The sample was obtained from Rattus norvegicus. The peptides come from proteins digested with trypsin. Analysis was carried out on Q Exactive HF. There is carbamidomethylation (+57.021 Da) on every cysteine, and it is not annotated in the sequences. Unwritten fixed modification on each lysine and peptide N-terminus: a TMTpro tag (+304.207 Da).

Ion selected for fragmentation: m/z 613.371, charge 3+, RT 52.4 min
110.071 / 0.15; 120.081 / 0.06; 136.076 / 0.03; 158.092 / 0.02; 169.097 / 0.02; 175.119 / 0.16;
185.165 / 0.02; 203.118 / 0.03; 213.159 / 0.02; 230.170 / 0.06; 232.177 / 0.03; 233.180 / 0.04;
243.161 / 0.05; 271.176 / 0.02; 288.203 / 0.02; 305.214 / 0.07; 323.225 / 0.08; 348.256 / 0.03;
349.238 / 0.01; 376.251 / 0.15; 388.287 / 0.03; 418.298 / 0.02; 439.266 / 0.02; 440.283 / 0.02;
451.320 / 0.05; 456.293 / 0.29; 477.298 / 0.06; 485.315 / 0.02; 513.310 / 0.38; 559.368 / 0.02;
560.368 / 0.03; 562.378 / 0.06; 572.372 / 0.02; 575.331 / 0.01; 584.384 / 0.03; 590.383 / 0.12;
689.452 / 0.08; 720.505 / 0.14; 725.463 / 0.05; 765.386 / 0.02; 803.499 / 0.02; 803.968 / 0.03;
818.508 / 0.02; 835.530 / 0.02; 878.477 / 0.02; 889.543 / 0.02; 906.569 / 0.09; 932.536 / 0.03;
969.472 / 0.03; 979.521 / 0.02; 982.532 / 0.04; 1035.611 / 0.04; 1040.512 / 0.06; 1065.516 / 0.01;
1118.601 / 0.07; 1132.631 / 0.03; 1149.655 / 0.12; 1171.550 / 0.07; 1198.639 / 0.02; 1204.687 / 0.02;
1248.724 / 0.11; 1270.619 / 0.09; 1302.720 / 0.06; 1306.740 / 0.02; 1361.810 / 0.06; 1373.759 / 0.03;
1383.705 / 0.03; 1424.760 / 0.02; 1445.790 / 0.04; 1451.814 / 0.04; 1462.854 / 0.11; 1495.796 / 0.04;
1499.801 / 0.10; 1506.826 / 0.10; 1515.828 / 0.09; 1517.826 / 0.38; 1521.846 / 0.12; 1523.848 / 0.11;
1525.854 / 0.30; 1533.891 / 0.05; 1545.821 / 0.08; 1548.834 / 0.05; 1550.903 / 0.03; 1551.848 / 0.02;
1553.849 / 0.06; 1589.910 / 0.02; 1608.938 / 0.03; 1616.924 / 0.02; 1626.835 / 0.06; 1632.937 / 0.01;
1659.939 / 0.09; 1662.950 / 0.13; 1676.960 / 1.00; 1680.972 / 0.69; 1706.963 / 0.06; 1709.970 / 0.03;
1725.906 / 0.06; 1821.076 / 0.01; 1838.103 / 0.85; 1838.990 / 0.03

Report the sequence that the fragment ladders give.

The precursor m/z of 613.371 at charge 3+ translates to a neutral mass of 1837.091 Da.

y ladder from the C-terminus, baseline water + proton = 19.018:
y1 175.119: +156.101 = R
y2 288.203: +113.084 = L/I
y3 720.505: +432.302 = K(+304.21)
y4 835.530: +115.025 = D
y5 906.569: +71.039 = A
y6 1035.611: +129.042 = E
y7 1149.655: +114.044 = N
y8 1248.724: +99.069 = V
y9 1361.810: +113.086 = L/I
y10 1462.854: +101.044 = T
From the final y ion to the full peptide (MH+): 375.24 = A with the terminal +304.21

Stepping through the b ions from the N-terminus, beginning from a proton (1.007):
b1 376.251: +375.244 = A with the terminal +304.21
b2 477.298: +101.047 = T
b3 590.383: +113.085 = L/I
b4 689.452: +99.069 = V
b5 803.499: +114.047 = N
b6 932.536: +129.037 = E
b(n) 1118.601: +186.065 = possibly W, or A + D, or E + G
b(n) 1550.903: +432.302 = K(+304.21)
From the last b ion up to MH+ less water: 269.18 = possibly L/I + R

Sequence matched: ATLVNEADKLR (theoretical mass 1837.092 Da). The masses do not tell L from I, so that choice is not read from the ladders.

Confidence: 99%
Annotation: 158.092: y1-NH3, 175.119: y1, 271.176: y2-NH3, 288.203: y2, 305.214: tag ion, 348.256: a1, 376.251: b1, 477.298: b2, 572.372: b3-H2O, 575.331: y7++, 590.383: b3, 689.452: b4, 720.505: y3, 803.499: b5, 818.508: y4-NH3, 835.530: y4, 889.543: y5-NH3, 906.569: y5, 932.536: b6, 1035.611: y6, 1118.601: b8, 1132.631: y7-NH3, 1149.655: y7, 1248.724: y8, 1361.810: y9, 1462.854: y10, 1550.903: b9, 1838.103: p